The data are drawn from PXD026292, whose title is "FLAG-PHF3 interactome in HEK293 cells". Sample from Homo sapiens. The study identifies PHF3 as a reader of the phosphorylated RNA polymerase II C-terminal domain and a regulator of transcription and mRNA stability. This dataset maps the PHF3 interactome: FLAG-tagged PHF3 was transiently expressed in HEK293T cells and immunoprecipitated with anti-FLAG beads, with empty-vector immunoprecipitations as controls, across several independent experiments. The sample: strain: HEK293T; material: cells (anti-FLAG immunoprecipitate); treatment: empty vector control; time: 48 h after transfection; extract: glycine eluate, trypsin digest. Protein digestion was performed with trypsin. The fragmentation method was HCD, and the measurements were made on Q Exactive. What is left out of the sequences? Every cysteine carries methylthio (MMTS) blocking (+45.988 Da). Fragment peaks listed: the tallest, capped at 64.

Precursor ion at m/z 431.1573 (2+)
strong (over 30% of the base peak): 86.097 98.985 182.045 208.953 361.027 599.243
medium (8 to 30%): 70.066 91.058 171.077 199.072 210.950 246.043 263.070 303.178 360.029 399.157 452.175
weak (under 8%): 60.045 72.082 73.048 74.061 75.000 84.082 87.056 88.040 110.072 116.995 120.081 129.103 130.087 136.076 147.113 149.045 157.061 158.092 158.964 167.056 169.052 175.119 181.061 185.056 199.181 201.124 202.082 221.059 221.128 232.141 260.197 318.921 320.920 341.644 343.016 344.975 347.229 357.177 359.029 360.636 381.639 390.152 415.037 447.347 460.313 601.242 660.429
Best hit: DM(ox)FCAGR (confidence 99%)
Share of listed intensity explained: 20%
Cleavages seen: 5 of 6
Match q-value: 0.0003
Source protein: T-complex protein 1 subunit eta (CCT7, Q99832)
Location: 307-313
Taxon: Homo sapiens
What each peak is:
175.119,y1+
232.141,y2+
303.178,y3+
452.175,y4+
599.243,y5+
263.070,b2+
158.092,y1-NH3+
199.072,b2-CH4SO+
88.040,a1+
399.157,p-CH4SO++
120.081,Imm-F